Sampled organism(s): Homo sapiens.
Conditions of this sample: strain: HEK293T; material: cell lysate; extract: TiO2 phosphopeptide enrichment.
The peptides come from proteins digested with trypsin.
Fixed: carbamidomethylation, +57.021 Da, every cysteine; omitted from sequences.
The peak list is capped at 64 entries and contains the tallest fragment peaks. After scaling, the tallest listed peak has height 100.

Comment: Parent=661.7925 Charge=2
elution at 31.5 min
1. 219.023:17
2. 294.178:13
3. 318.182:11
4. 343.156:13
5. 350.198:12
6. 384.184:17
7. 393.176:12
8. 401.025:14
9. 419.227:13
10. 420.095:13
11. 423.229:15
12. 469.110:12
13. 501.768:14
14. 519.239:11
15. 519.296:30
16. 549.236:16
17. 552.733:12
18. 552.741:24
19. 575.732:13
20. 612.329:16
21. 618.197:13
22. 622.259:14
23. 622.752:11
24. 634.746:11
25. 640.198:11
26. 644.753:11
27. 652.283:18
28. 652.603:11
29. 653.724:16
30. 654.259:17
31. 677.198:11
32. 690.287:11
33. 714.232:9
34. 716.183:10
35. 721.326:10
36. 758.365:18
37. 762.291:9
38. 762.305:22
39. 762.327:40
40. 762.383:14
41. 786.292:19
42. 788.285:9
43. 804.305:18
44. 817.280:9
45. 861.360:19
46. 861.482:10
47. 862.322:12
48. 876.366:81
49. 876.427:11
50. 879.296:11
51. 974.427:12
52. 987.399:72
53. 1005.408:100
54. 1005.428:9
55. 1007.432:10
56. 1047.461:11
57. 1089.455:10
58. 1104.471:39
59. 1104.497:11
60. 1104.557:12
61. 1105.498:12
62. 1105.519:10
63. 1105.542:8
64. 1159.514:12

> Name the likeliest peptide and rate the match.
AFVENY[Phospho]PQFK (prob. 99%)

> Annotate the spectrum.
| m/z | ion |
|---|---|
| 294.178 | y(2)+ |
| 318.182 | b(3)+ |
| 519.296 | y(4)+ |
| 552.741 | y(8)++ |
| 762.327 | y(5)+ |
| 786.292 | b(6)-H2O+ |
| 804.305 | b(6)+ |
| 876.366 | y(6)+ |
| 987.399 | y(7)-H2O+ |
| 1005.408 | y(7)+ |
| 1104.471 | y(8)+ |